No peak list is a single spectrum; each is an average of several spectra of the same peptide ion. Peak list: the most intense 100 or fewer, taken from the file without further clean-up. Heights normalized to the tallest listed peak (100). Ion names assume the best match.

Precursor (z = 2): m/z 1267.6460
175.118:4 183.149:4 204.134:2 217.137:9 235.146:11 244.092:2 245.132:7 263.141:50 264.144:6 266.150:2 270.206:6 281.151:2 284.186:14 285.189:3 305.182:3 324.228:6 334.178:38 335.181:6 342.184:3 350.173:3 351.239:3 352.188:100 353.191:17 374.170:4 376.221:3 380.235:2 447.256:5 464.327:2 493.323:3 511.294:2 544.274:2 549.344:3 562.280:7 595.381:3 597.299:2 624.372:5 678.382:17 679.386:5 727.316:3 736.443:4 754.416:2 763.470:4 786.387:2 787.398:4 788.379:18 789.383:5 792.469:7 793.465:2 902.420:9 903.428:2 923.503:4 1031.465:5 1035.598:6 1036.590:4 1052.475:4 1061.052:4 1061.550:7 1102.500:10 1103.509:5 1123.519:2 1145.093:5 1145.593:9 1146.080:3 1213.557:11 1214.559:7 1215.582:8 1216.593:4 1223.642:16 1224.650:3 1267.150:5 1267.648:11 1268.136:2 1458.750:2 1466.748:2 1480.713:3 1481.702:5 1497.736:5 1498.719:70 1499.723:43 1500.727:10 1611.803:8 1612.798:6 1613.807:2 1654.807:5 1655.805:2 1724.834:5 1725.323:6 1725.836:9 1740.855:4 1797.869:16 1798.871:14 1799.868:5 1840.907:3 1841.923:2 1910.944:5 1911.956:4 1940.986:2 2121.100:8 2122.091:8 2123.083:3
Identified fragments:
* 204.13 = y2+
* 217.14 = a2+
* 245.13 = b2+
* 305.18 = y3+
* 342.18 = b3+
* 376.22 = y4+
* 447.26 = y5+
* 544.27 = y6-H2O+
* 562.28 = y6+
* 736.44 = b7+
* 788.38 = y8+
* 789.38 = y8+ 13C
* 1035.60 = b10+
* 1036.59 = b10+ 13C
* 1061.55 = y20++
* 1145.59 = y22++
* 1146.08 = y22++ 13C
* 1267.65 = precursor++
* 1268.14 = precursor++ 13C
* 1481.70 = y14-H2O+
Potential peptides:
1. MIPAPLLGEIPWLAEN(deam)PEN(deam)AATGK: 90%
Modified residues: deamidation on N16 and deamidation on N19 | Monoisotopic mass: 2533.2774 Da | Protein's organism: Escherichia coli

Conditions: The sample under study is from Escherichia coli. Ions fragmented via HCD.